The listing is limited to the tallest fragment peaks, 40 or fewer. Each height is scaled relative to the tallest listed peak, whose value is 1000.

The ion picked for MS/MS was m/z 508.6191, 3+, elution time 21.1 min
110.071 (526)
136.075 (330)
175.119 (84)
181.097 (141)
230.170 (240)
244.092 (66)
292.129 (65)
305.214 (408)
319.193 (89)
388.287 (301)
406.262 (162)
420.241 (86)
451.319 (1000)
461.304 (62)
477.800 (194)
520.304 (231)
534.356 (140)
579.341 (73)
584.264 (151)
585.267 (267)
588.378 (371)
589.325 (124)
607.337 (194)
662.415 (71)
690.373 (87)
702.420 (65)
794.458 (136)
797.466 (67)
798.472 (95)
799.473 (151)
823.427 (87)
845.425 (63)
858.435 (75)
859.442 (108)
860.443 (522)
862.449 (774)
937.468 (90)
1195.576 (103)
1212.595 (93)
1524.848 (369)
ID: [+304.2071]-TNSTNNHK[+304.2071] - 0.99
Calculated monoisotopic mass: 1522.8349 Da
Intensity explained: 39%
Bond coverage: 6 of 7
Protein match: Neuroplastin (Nptn, P97300)
Organism: Mus musculus
Interpreted peaks: {"Imm-H": 110.071, "cleaved tag": 305.214, "b1": 406.262, "y1": 451.319, "b2": 520.304, "a3": 579.341, "y2": 588.378, "b3-H2O": 589.325, "b3": 607.337, "b4-H2O": 690.373, "y3": 702.420}

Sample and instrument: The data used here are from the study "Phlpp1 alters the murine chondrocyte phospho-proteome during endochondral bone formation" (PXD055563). The sample derives from Mus musculus. Conditions of this sample: material: chondrocytes; extract: total protein (unenriched); fraction: 05. Protein cleavage by trypsin. Analysis was carried out on Orbitrap Fusion Lumos.